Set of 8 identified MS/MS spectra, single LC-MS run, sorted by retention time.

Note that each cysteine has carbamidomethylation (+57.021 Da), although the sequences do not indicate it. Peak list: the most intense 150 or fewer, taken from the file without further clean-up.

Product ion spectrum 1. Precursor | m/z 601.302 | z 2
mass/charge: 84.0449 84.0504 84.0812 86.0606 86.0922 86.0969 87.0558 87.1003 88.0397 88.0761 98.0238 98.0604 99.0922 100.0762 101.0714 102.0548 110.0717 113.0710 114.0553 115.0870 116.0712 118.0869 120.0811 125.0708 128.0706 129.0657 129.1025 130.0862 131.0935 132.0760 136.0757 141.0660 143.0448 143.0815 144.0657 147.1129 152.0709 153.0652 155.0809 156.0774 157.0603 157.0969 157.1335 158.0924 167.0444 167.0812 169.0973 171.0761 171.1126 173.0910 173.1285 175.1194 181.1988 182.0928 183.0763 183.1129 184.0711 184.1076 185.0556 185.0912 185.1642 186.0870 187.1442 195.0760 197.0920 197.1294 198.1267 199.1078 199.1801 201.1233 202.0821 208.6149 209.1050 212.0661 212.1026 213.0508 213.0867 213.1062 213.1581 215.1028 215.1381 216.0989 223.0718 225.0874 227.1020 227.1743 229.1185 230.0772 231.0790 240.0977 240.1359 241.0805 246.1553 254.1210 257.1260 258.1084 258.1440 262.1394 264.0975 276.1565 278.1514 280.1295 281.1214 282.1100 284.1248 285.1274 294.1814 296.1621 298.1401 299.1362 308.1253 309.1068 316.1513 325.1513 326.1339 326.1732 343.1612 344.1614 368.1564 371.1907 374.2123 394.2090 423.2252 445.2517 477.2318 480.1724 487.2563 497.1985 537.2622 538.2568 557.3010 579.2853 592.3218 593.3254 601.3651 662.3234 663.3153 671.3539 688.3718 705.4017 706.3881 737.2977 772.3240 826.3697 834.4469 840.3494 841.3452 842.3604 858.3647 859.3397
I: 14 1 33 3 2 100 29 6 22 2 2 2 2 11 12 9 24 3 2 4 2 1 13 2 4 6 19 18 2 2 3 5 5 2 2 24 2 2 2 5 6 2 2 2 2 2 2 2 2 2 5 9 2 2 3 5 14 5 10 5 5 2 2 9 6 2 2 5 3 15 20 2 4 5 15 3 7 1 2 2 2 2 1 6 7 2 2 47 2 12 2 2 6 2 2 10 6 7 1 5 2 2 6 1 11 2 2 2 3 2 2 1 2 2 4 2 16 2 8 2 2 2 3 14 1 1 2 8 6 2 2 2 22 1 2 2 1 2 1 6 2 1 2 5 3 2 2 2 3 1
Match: (-17.03)-QQQELFAQAR, firm, 99%
Modifications: cyclisation to pyroglutamate on the N-terminus
Neutral mass: 1200.589 Da
Residues the ladder does not order: Q1-Q2
Labelled peaks: y(1) 175.1194 | y(2) 246.1553 | y(3) 374.2123 | y(4) 445.2517 | y(5) 592.3218 | y(6) 705.4017 | y(7) 834.4469 | b(2) 240.0977 | b(3) 368.1564 | b(4) 497.1985 | y(1)-NH3 158.0924 | y(6)-NH3 688.3718 | b(2)-NH3 223.0718 | b(4)-NH3 480.1724 | a(1) 84.0449 | a(2) 212.1026 | internal QEL 371.1907 | L/I immonium 86.0969 | Q immonium 101.0714 | E immonium 102.0548 | F immonium 120.0811 | L/I immonium iso1 87.1003 | a(2) iso1 213.1062 | y(5) iso1 593.3254

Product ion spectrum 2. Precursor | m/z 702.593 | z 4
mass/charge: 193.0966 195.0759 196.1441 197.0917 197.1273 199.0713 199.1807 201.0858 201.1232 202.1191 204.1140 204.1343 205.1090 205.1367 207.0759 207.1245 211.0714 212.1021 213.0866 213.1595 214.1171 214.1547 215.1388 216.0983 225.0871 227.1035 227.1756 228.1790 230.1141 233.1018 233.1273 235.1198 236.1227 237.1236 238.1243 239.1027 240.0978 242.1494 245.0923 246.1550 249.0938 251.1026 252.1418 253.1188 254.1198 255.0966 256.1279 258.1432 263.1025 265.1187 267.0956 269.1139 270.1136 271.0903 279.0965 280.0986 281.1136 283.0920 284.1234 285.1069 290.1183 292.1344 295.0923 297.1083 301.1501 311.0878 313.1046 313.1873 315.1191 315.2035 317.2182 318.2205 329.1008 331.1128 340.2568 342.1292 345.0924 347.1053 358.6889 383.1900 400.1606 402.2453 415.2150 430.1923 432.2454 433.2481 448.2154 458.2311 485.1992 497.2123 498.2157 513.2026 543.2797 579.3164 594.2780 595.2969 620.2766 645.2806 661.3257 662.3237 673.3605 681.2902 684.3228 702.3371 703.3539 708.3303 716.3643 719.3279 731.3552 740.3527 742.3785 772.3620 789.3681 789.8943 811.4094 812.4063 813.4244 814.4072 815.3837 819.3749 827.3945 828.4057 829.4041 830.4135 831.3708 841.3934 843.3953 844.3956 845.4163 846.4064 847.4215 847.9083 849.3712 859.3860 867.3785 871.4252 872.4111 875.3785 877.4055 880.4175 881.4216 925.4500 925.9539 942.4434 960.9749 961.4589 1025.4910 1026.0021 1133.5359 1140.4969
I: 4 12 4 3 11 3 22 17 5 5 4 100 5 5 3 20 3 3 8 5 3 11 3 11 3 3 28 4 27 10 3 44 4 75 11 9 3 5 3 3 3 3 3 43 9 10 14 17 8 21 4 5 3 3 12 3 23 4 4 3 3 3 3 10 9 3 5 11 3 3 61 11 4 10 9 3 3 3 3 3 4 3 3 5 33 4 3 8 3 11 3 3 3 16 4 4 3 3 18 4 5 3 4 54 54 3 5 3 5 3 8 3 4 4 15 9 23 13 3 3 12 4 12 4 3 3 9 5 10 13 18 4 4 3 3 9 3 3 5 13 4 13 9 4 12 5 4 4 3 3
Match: TQAEISQEAGVDVSQLRDPQHDLDR, good, 90%
Modifications: none
Neutral mass: 2806.343 Da
Residues the ladder does not order: T1-Q2, S6-Q7, G10-V11, S14-D18, P19-D22, L23-R25
Labelled peaks: y(3)++ 202.1191 | y(7) 880.4175 | y(12)++ 740.3527 | y(13)++ 789.8943 | y(14)++ 847.4215 | y(16)++ 925.4500 | y(17)++ 960.9749 | y(18)++ 1025.4910 | b(2) 230.1141 | b(3) 301.1501 | b(4) 430.1923 | b(5) 543.2797 | y(6)-H2O++ 383.1900 | y(9)-H2O 1133.5359 | y(12)-H2O++ 731.3552 | b(2)-H2O 212.1021 | b(2)-NH3 213.0866 | b(3)-NH3 284.1234 | y(7) iso1 881.4216 | y(16)++ iso1 925.9539

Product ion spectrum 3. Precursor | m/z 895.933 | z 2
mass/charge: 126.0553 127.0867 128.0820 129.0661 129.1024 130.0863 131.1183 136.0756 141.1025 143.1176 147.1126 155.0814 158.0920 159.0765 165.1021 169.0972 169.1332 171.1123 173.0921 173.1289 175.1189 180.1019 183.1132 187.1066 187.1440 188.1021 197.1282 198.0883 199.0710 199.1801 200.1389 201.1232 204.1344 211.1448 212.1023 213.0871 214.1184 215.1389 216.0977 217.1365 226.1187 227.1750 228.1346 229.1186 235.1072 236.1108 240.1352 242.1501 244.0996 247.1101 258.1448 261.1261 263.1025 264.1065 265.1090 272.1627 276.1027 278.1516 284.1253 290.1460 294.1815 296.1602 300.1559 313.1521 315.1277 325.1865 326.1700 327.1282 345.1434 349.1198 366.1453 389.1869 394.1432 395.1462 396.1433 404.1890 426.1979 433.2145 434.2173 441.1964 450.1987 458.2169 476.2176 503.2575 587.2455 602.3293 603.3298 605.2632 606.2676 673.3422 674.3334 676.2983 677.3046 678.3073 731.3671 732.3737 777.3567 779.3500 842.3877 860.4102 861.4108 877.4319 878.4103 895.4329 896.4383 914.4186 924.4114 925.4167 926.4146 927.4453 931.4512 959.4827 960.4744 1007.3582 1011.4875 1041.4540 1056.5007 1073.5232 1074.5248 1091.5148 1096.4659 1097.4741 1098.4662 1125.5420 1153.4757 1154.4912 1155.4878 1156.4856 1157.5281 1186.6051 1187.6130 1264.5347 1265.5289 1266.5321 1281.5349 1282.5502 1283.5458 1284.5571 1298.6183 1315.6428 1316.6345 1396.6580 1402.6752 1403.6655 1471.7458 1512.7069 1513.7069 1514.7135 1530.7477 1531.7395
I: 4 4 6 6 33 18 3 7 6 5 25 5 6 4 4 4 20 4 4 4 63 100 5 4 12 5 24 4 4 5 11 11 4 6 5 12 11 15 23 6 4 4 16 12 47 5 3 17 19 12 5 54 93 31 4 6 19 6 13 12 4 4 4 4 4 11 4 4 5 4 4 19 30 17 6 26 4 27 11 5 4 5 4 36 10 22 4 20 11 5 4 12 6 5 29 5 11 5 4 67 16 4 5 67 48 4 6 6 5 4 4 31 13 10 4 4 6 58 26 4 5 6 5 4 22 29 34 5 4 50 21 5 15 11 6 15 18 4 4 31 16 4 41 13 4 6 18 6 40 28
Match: LM(+15.99)QSELNVEEVVNDR, firm, 99%
Modifications: oxidation on M2
Neutral mass: 1789.851 Da
Residues the ladder does not order: L1-M2
Labelled peaks: y(1) 175.1189 | y(2) 290.1460 | y(3) 404.1890 | y(4) 503.2575 | y(5) 602.3293 | y(6) 731.3671 | y(7) 860.4102 | y(8) 959.4827 | y(9) 1073.5232 | y(10) 1186.6051 | y(11) 1315.6428 | y(12) 1402.6752 | y(13) 1530.7477 | b(2) 261.1261 | b(3) 389.1869 | b(4) 476.2176 | b(5) 605.2632 | b(8) 931.4512 | y(1)-NH3 158.0920 | y(7)-H2O 842.3877 | y(9)-NH3 1056.5007 | y(11)-NH3 1298.6183 | y(13)-H2O 1512.7069 | y(13)-NH3 1513.7069 | b(2)-CH4SO 197.1282 | b(3)-CH4SO 325.1865 | b(5)-H2O 587.2455 | b(8)-NH3 914.4186 | b(10)-CH4SO 1125.5420 | internal QSE-H2O 327.1282 | internal QSE 345.1434 | y(5) iso1 603.3298 | b(5) iso1 606.2676 | y(6) iso1 732.3737 | y(7) iso1 861.4108 | y(9) iso1 1074.5248 | y(10) iso1 1187.6130 | y(13)-NH3 iso1 1514.7135 | y(13) iso1 1531.7395

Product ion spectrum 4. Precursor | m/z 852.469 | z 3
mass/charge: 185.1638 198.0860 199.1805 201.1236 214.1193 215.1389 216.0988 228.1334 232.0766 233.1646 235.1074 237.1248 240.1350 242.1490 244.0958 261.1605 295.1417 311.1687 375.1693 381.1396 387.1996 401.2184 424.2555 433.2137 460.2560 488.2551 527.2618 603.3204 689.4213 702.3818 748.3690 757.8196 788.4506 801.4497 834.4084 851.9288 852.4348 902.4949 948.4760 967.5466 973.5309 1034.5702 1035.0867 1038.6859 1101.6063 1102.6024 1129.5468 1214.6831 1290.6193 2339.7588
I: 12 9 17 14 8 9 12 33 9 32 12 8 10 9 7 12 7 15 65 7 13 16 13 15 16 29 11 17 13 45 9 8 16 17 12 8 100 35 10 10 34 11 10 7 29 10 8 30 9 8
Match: GGIM(+15.99)IPEKSQGKVLQATVVAVGSGGR, good, 90%
Modifications: oxidation on M4
Neutral mass: 2554.385 Da
Residues the ladder does not order: G1-I3, P6-V13, A20-V21, G22-R26
Labelled peaks: y(5) 433.2137 | y(7) 603.3204 | y(8) 702.3818 | y(9) 801.4497 | y(10) 902.4949 | y(11) 973.5309 | y(12) 1101.6063 | y(13) 1214.6831 | y(21)++ 1034.5702 | b(3) 228.1334 | b(4) 375.1693 | b(5) 488.2551 | b(4)-CH4SO 311.1687 | b(5)-CH4SO 424.2555 | a(5) 460.2560 | internal SQ-H2O 198.0860 | internal TV 201.1236 | internal SQ 216.0988 | internal LQ 242.1490 | y(12) iso1 1102.6024

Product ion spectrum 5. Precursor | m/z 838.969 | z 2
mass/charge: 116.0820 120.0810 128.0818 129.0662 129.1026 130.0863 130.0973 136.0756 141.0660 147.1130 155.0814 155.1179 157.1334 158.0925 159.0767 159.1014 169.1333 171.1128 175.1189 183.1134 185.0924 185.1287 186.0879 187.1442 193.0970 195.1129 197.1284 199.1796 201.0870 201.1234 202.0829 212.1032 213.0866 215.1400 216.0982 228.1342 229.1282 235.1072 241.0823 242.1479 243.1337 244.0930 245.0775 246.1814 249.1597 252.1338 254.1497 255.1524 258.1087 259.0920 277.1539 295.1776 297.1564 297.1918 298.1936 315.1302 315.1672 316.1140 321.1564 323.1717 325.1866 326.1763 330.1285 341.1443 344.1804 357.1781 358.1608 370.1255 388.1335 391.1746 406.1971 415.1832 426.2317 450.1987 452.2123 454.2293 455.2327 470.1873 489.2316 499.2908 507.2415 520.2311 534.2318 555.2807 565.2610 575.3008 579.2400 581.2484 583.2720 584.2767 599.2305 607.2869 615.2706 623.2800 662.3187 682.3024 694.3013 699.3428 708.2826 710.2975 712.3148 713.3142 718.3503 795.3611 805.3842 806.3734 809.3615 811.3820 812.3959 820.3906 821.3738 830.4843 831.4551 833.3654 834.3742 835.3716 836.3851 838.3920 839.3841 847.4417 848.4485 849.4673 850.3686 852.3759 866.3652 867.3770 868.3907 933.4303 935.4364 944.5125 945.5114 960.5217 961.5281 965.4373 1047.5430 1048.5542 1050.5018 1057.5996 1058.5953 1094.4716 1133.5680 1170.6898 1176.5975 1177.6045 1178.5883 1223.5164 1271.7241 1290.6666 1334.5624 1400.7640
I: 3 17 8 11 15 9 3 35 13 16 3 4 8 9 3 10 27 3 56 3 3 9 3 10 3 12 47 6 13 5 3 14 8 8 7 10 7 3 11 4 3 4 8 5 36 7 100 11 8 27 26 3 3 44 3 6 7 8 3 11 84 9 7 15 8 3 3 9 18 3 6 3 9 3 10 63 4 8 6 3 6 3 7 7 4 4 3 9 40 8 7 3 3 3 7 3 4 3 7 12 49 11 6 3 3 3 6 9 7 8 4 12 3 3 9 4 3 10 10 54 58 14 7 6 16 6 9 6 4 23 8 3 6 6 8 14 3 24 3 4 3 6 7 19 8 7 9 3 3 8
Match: YLETLLNSQQQLVK, firm, 99%
Modifications: none
Neutral mass: 1675.923 Da
Residues the ladder does not order: Y1-L2, S8-L12
Labelled peaks: y(1) 147.1130 | y(2) 246.1814 | y(7) 830.4843 | y(8) 944.5125 | y(9) 1057.5996 | y(10) 1170.6898 | y(11) 1271.7241 | y(12) 1400.7640 | b(2) 277.1539 | b(3) 406.1971 | b(4) 507.2415 | b(7) 847.4417 | y(1)-H2O 129.1026 | y(1)-NH3 130.0863 | b(4)-H2O 489.2316 | a(2) 249.1597 | Y immonium 136.0756 | b(7) iso1 848.4485 | y(8) iso1 945.5114 | y(9) iso1 1058.5953

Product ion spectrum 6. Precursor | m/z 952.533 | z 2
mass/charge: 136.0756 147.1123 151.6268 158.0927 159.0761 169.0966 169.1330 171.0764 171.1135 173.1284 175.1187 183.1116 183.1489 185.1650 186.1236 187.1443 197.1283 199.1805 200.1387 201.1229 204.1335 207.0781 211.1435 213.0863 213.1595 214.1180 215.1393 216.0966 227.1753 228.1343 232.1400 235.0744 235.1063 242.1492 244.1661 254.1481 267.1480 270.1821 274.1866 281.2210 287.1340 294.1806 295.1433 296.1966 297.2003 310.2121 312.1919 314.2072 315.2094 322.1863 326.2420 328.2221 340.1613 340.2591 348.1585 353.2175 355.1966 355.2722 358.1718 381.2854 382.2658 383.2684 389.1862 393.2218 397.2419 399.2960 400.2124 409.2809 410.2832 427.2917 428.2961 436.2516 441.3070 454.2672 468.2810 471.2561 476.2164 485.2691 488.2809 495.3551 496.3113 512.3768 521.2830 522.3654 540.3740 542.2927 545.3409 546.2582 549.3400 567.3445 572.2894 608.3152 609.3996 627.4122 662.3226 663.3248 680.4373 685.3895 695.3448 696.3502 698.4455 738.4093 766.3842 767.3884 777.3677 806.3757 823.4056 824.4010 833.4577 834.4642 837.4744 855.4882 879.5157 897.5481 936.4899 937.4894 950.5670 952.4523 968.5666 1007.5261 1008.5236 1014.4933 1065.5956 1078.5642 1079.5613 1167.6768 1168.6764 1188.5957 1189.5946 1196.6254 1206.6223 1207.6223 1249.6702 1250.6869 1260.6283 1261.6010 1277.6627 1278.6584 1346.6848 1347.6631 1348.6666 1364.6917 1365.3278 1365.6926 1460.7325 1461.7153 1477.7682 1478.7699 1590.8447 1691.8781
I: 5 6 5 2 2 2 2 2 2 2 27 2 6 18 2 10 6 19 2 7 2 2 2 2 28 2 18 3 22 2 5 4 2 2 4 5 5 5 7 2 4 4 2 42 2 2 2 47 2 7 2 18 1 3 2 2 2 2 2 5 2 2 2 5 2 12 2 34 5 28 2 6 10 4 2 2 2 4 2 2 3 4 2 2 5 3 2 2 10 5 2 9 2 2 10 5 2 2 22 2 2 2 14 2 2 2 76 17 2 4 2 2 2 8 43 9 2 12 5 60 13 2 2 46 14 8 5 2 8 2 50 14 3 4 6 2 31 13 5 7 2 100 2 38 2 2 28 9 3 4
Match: LVTLISAQAALGASSQAFR, firm, 99%
Modifications: none
Neutral mass: 1903.051 Da
Residues the ladder does not order: L1-V2
Labelled peaks: y(1) 175.1187 | y(2) 322.1863 | y(3) 393.2218 | y(4) 521.2830 | y(5) 608.3152 | y(6) 695.3448 | y(7) 766.3842 | y(8) 823.4056 | y(9) 936.4899 | y(10) 1007.5261 | y(11) 1078.5642 | y(12) 1206.6223 | y(13) 1277.6627 | y(14) 1364.6917 | y(15) 1477.7682 | y(16) 1590.8447 | b(2) 213.1595 | b(3) 314.2072 | b(4) 427.2917 | b(5) 540.3740 | b(6) 627.4122 | b(7) 698.4455 | b(9) 897.5481 | y(1)-NH3 158.0927 | y(8)-NH3 806.3757 | y(12)-NH3 1189.5946 | y(13)-NH3 1260.6283 | y(14)-H2O 1346.6848 | y(14)-NH3 1347.6631 | b(3)-H2O 296.1966 | b(4)-H2O 409.2809 | b(5)-H2O 522.3654 | b(6)-H2O 609.3996 | b(7)-H2O 680.4373 | b(10)-H2O 950.5670 | a(2) 185.1650 | a(4) 399.2960 | a(5) 512.3768 | internal SA 159.0761 | internal LG 171.1135 | internal VT-CO 173.1284 | internal VT-H2O 183.1116 | internal TL-CO 187.1443 | internal TL-H2O 197.1283 | internal LI-CO 199.1805 | internal VT 201.1229 | internal TL 215.1393 | internal SQ 216.0966 | internal LI 227.1753 | internal ALG 242.1492 | internal SAQ 287.1340 | internal TLI-H2O 310.2121 | internal TLI 328.2221 | internal SAQA 358.1718 | b(3)-H2O iso1 297.2003 | b(3) iso1 315.2094 | b(4)-H2O iso1 410.2832 | b(4) iso1 428.2961 | y(6) iso1 696.3502 | y(7) iso1 767.3884 | y(9) iso1 937.4894 | y(10) iso1 1008.5236 | y(11) iso1 1079.5613 | y(12) iso1 1207.6223 | y(13) iso1 1278.6584 | y(14)-NH3 iso1 1348.6666 | y(14) iso1 1365.6926 | y(15) iso1 1478.7699

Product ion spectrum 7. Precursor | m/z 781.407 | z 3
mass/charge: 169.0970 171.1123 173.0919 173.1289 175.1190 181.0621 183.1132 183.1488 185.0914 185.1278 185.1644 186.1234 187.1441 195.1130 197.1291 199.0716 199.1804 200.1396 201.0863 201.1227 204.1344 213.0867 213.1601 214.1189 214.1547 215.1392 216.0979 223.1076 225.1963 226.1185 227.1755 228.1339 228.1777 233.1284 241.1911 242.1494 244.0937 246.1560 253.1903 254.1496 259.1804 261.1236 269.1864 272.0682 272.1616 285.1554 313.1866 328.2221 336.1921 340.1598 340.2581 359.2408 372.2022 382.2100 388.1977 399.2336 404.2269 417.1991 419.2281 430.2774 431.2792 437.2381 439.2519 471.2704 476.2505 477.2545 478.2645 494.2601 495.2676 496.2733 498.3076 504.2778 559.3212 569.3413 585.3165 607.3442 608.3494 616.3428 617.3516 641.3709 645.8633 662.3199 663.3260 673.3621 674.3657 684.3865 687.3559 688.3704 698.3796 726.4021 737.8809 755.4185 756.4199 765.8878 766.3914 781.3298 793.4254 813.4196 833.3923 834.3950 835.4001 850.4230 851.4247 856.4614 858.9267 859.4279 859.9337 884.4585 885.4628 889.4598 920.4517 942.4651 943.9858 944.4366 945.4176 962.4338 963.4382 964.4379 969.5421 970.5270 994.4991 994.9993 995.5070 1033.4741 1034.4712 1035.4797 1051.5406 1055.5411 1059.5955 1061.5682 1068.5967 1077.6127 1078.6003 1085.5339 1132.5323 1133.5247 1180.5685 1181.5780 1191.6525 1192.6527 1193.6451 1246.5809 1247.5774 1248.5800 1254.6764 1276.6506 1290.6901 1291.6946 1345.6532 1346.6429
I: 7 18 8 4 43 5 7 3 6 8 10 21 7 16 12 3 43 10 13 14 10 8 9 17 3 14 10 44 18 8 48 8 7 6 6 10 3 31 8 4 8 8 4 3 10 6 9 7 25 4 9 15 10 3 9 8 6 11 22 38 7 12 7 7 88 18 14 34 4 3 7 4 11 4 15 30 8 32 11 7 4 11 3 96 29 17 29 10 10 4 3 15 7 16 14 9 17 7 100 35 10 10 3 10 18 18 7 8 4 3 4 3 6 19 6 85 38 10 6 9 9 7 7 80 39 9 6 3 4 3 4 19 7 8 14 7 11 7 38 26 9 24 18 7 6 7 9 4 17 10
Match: QLITGLWGKVNVAECGGEALAR, good, 90%
Modifications: only the fixed ones
Neutral mass: 2341.199 Da
Residues the ladder does not order: Q1-L2, G5-L6, G8-K9
Labelled peaks: y(1) 175.1190 | y(2) 246.1560 | y(3) 359.2408 | y(4) 430.2774 | y(5) 559.3212 | y(6) 616.3428 | y(7) 673.3621 | y(8) 833.3923 | y(8)++ 417.1991 | y(9) 962.4338 | y(10) 1033.4741 | y(11) 1132.5323 | y(12) 1246.5809 | y(13) 1345.6532 | y(15)++ 765.8878 | y(16)++ 858.9267 | y(18)++ 943.9858 | y(19)++ 994.4991 | b(2) 242.1494 | b(14)++ 755.4185 | y(9)-NH3 945.4176 | y(16)-NH3++ 850.4230 | b(4)-NH3 439.2519 | a(2) 214.1547 | internal GL 171.1123 | internal AE-CO 173.0919 | internal AL 185.1278 | internal GK 186.1234 | internal IT-CO 187.1441 | internal IT-H2O 197.1291 | internal LI-CO 199.1804 | internal AE 201.0863 | internal VN 214.1189 | internal IT 215.1392 | internal LI 227.1755 | internal GGE 244.0937 | internal ITG-H2O 254.1496 | internal ITG 272.1616 | internal NVA 285.1554 | internal VNV 313.1866 | internal LIT 328.2221 | internal WGK 372.2022 | internal GKVN 399.2336 | internal WGKV 471.2704 | internal LI iso1 228.1777 | y(4) iso1 431.2792 | y(6) iso1 617.3516 | y(7) iso1 674.3657 | y(15)++ iso1 766.3914 | y(8) iso1 834.3950 | y(8) iso2 835.4001 | y(16)++ iso1 859.4279 | y(16)++ iso2 859.9337 | y(9) iso1 963.4382 | y(9) iso2 964.4379 | y(19)++ iso1 994.9993 | y(19)++ iso2 995.5070 | y(10) iso1 1034.4712 | y(10) iso2 1035.4797 | y(12) iso1 1247.5774 | y(12) iso2 1248.5800

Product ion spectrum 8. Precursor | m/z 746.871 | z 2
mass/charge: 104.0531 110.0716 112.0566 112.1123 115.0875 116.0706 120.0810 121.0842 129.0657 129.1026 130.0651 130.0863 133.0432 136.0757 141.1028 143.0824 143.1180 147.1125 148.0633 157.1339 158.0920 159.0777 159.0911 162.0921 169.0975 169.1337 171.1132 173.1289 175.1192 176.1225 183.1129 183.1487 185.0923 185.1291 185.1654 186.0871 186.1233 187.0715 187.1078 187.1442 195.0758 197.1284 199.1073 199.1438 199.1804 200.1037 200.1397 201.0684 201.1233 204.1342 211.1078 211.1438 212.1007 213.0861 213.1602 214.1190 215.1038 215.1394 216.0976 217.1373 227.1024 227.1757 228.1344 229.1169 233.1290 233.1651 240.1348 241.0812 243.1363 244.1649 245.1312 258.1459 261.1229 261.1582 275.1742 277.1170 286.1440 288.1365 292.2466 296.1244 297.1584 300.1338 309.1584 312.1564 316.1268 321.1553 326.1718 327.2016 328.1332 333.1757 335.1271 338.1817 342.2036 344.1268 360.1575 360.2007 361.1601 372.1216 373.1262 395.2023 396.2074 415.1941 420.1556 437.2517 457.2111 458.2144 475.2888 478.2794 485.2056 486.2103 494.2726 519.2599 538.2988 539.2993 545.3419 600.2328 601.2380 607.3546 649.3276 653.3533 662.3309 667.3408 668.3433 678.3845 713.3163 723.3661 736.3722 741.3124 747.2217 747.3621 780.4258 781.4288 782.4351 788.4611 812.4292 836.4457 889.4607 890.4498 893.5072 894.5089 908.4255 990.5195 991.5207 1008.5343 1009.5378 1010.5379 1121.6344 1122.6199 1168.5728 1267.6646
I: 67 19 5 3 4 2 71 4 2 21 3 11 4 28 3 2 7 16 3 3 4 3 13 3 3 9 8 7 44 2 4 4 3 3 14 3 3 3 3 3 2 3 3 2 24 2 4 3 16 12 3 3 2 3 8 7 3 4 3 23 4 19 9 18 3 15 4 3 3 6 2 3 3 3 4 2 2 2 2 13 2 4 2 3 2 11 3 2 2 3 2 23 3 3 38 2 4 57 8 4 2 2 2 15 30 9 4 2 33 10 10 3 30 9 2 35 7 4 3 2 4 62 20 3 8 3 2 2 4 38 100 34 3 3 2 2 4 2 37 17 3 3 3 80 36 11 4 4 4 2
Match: (-17.03)-QEMIDIIETVYR, firm, 99%
Modifications: cyclisation to pyroglutamate on the N-terminus
Neutral mass: 1491.727 Da
Residues the ladder does not order: Q1-E2
Labelled peaks: y(1) 175.1192 | y(2) 338.1817 | y(3) 437.2517 | y(4) 538.2988 | y(5) 667.3408 | y(6) 780.4258 | y(7) 893.5072 | y(8) 1008.5343 | b(2) 241.0812 | b(3) 372.1216 | b(4) 485.2056 | b(5) 600.2328 | b(6) 713.3163 | y(1)-NH3 158.0920 | y(2)-NH3 321.1553 | y(5)-H2O 649.3276 | y(8)-H2O 990.5195 | a(2) 213.0861 | a(3) 344.1268 | a(4) 457.2111 | internal TV-CO 173.1289 | internal TV-H2O 183.1129 | internal II-CO 199.1804 | internal TV 201.1233 | internal MI-CO 217.1373 | internal II 227.1757 | internal ID 229.1169 | internal MI 245.1312 | internal IDI 342.2036 | internal MID 360.1575 | M immonium 104.0531 | Y immonium 136.0757 | y(1) iso1 176.1225 | internal MID iso1 361.1601 | b(3) iso1 373.1262 | a(4) iso1 458.2144 | b(4) iso1 486.2103 | y(4) iso1 539.2993 | b(5) iso1 601.2380 | y(5) iso1 668.3433 | y(6) iso1 781.4288 | y(6) iso2 782.4351 | y(7) iso1 894.5089 | y(8)-H2O iso1 991.5207 | y(8) iso1 1009.5378 | y(8) iso2 1010.5379

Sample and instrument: Sample organism: Taeniopygia guttata. The study characterises the germline-restricted chromosome (GRC) of the zebra finch and tests whether GRC-linked gene paralogs are translated. Testes from seven males and ovaries from two females were analysed by gel-fractionated shotgun proteomics, searching for peptides specific to GRC-linked versus autosomal paralogs. Sample conditions: run type: fraction series; extract: RIPA buffer protein extract, SDS-PAGE in-gel tryptic digest. Digestion enzyme: trypsin. Setup: Q Exactive, HCD.